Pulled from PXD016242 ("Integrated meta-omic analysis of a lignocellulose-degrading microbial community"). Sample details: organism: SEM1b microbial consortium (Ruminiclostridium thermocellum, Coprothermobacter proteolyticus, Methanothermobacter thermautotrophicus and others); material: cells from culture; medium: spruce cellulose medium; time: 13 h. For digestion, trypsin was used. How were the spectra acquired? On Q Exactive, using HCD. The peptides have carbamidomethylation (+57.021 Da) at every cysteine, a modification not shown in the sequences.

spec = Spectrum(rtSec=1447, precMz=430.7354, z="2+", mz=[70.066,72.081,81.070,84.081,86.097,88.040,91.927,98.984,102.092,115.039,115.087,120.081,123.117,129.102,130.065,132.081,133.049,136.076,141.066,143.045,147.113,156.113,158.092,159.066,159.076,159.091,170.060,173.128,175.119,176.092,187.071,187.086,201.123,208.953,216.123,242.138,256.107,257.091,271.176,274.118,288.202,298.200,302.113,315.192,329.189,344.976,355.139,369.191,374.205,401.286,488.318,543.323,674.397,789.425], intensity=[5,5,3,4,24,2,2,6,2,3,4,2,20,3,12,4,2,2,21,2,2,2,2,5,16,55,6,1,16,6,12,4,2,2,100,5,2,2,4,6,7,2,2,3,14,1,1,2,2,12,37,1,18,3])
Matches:
#1 ADWSIIR: 0.99
Mods: none
Elemental formula: C39H61N11O11
Error: +1.2 ppm
Matched intensity: 49%
Backbone bonds with an ion: 6 of 6
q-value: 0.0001
Organism: Acetivibrio thermocellus
Residues whose order the peaks leave open: none
Fragment annotation: 86.10 (immonium L/I); 88.04 (immonium D); 158.09 (y1-NH3+); 159.08 (a2+); 159.09 (immonium W); 173.13 (int. SI-CO); 175.12 (y1+); 187.07 (b2+); 201.12 (int. SI); 256.11 (int. WS-H2O); 271.18 (y2-NH3+); 274.12 (int. WS); 288.20 (y2+); 302.11 (int. DW); 329.19 (y5-NH3++); 355.14 (b3-H2O+); 401.29 (y3+); 488.32 (y4+); 674.40 (y5+); 789.43 (y6+)